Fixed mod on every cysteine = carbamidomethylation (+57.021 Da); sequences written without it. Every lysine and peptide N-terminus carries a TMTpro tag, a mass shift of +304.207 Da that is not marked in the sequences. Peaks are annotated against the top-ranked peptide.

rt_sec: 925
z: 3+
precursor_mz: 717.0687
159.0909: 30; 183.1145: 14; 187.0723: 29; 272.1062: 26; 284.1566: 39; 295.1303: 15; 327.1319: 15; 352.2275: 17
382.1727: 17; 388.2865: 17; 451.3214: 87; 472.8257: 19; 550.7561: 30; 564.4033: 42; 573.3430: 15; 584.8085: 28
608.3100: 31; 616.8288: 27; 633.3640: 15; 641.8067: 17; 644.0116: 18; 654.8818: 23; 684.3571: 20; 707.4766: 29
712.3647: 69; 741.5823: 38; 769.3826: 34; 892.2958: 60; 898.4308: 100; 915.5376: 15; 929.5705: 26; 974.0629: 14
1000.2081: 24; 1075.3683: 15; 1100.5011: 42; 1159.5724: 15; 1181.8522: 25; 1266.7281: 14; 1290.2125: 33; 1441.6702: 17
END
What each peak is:
  451.3214 y1
  472.8257 y6-H2O(2+)
  564.4033 y2
  712.3647 b3
  769.3826 b4
  898.4308 b5
  1100.5011 b7
Ranked matches:
1) MFEGEMASLTAILK	0.90
Precursor error: +1.1 ppm
Share of listed intensity explained: 34%
Bond coverage: 6 of 13
Protein match: Ketosamine-3-kinase (FN3KRP, Q9HA64)
Residues: 51-64
Neutral mass: 2148.184 Da
Residues the ladder does not order: M1-E3, M6-A7, S8-I12

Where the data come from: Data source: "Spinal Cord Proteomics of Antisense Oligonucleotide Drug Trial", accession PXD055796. Source species: Homo sapiens. Recorded for this sample: run type: fraction series; material: spinal cord tissue; extract: high-pH reversed-phase peptide fraction; fraction: 25. The proteins were cleaved with trypsin. Fragmentation by HCD; spectra measured on Orbitrap Astral.